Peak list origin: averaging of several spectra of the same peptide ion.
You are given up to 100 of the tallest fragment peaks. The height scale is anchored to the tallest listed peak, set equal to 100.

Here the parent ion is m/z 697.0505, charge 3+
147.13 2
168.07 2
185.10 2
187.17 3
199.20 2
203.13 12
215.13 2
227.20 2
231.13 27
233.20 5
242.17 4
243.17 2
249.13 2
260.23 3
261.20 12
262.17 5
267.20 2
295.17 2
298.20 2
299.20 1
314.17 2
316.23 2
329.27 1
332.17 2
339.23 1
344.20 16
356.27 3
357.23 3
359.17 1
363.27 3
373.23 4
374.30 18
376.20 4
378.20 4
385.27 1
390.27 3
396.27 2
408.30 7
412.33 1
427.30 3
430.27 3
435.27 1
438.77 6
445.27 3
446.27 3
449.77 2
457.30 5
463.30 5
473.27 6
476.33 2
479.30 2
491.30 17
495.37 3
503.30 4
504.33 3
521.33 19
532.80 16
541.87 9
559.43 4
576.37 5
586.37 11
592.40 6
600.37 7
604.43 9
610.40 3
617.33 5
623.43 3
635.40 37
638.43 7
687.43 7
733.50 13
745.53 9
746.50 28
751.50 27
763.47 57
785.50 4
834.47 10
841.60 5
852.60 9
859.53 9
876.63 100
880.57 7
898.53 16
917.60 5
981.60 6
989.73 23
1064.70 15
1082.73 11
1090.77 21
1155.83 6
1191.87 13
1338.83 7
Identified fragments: 147.13: y1, 203.13: a2, 231.13: b2, 260.23: y2, 261.20: y4²⁺, 344.20: b3, 356.27: y3-H2O, 357.23: y3-NH3, 374.30: y3, 438.77: y7²⁺, 463.30: a4, 473.27: b4-H2O, 491.30: b4, 495.37: y8²⁺, 521.33: y4, 541.87: b9-H2O²⁺, 576.37: a5, 586.37: b5-H2O, 604.43: b5, 635.40: y5, 733.50: b6-H2O, 745.53: y6-H2O, 746.50: y6-NH3, 751.50: b6, 763.47: y6, 859.53: y7-NH3, 876.63: y7, 880.57: b7-H2O, 898.53: b7, 981.60: b8-H2O, 989.73: y8, 1090.77: y9, 1191.87: y10, 1338.83: y11
First choice: TELFLFFTTILQNFNLK - 99%
Chemical formula: C102H153N21O26; Monoisotopic mass: 2088.1296 Da; Explained intensity: 71%; Cleavages seen: 15 of 16; Protein's organism: Rattus norvegicus; Order not fixed by the main ion series: T1-E2

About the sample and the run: The biological source of the sample is Rattus norvegicus. Fragmentation method: CID. Fragments were measured at unit resolution, so match them within 0.5 m/z.